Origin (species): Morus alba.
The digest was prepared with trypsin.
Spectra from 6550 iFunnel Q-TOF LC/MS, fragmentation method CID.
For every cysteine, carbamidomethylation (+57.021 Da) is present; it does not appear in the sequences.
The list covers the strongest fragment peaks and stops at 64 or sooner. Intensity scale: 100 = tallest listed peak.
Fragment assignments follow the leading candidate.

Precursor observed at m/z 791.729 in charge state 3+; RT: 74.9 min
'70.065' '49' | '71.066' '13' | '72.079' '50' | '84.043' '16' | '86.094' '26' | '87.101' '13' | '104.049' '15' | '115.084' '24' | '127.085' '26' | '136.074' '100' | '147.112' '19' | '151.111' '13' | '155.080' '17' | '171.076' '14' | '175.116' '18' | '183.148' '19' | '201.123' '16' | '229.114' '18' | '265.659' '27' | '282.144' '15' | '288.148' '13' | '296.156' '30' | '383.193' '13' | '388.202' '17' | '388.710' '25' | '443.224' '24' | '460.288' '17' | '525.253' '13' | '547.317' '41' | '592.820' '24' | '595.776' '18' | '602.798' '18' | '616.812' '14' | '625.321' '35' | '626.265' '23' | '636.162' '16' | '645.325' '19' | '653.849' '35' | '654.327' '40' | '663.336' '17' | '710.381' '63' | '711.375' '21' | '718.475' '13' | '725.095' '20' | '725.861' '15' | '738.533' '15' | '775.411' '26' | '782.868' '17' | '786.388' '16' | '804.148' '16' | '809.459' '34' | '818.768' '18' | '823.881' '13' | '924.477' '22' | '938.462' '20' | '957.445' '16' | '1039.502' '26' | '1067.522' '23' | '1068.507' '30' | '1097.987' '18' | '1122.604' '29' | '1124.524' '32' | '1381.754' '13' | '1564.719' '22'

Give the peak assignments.
70.065 [imm P], 72.079 [imm V], 84.043 [imm E-H2O], 86.094 [imm L/I], 127.085 [int(GP-CO)], 136.074 [imm Y], 155.080 [int(GP)], 175.116 [y1], 383.193 [int(GPLD)], 388.202 [b6^2+], 460.288 [y4], 525.253 [b8-H2O^2+], 547.317 [y5], 616.812 [y11-NH3^2+], 625.321 [y11^2+], 645.325 [y12-NH3^2+], 710.381 [y6], 775.411 [b6], 782.868 [b13^2+], 809.459 [y7], 823.881 [b14-NH3^2+], 924.477 [y8], 938.462 [b7], 957.445 [b16^2+], 1039.502 [y9], 1067.522 [b8], 1124.524 [b9], 1564.719 [b13]

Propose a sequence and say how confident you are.
YRVENLYEGPLDDVYSTAIR 99%

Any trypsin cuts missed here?
It contains 1, located after R2.

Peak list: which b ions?
b6, b7, b8, b9, b13 and b16.

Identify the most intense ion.
m/z 136.074 = imm Y; the immonium ion of tyrosine.

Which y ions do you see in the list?
y1, y4, y5, y6, y7, y8, y9 and y11.